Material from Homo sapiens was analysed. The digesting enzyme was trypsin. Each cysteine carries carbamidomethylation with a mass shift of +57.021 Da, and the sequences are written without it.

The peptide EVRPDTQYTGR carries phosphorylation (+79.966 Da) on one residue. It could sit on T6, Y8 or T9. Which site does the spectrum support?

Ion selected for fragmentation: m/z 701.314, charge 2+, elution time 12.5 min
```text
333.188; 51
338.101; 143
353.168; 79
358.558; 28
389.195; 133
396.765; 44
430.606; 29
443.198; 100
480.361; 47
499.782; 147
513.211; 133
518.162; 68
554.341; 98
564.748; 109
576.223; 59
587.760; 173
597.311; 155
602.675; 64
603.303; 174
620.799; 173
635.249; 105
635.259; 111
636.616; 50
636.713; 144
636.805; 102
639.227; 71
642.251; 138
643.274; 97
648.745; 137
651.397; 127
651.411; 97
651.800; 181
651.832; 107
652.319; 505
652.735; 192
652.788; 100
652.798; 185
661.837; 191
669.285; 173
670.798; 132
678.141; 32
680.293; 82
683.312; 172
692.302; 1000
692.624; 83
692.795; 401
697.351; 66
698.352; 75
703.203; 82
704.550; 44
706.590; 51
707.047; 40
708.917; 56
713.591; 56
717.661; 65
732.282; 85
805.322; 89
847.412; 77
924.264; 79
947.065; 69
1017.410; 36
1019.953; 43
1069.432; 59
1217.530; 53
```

Assigned site Y8: EVRPDTQY[Phospho]TGR. Fits Y8, not T9: y3 at 333.188 and b8 at 1069.432. y4 at 576.223 and b6 at 698.352: consistent with Y8, not with T6.

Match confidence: 98%
Identified fragments: 333.19 -> y3, 576.22 -> y4, 652.32 -> prec-H3PO4(2+), 692.30 -> prec-H2O(2+), 692.80 -> prec-NH3(2+), 698.35 -> b6, 805.32 -> y6, 1017.41 -> y8, 1069.43 -> b8